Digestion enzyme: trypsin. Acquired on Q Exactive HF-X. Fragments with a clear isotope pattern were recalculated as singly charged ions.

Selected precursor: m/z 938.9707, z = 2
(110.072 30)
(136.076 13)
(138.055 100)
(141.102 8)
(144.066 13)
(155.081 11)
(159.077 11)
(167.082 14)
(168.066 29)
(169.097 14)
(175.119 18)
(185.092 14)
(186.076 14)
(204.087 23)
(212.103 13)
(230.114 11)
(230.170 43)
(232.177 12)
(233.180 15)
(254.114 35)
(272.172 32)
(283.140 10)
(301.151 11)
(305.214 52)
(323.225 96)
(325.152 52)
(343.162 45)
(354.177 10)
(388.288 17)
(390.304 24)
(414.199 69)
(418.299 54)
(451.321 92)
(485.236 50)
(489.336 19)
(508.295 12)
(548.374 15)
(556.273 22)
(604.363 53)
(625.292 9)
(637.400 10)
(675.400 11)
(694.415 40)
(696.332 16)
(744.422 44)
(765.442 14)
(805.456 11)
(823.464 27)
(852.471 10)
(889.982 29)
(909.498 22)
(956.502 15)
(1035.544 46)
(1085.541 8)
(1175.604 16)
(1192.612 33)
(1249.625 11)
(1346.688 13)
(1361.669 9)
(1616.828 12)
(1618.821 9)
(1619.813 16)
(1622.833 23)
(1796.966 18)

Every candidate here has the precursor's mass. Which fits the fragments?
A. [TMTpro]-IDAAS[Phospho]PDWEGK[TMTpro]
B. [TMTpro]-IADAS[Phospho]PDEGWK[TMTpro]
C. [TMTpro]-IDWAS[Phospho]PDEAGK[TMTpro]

Option: B; peptide: [TMTpro]-IADAS[Phospho]PDEGWK[TMTpro].

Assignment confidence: 0.99
Peak assignments: y1 (451.321); y2 (637.400); y3 (694.415); y4 (823.464); y6 (1035.544); b1 (418.299); b2 (489.336); b3 (604.363); b4 (675.400); y4-H2O (805.456); y8-H3PO4 (1175.604); y10-H3PO4 (1361.669); b5-H3PO4 (744.422); b7-H3PO4 (956.502); b8-H3PO4 (1085.541); a1 (390.304); prec-H3PO4++ (889.982); whole tag (305.214)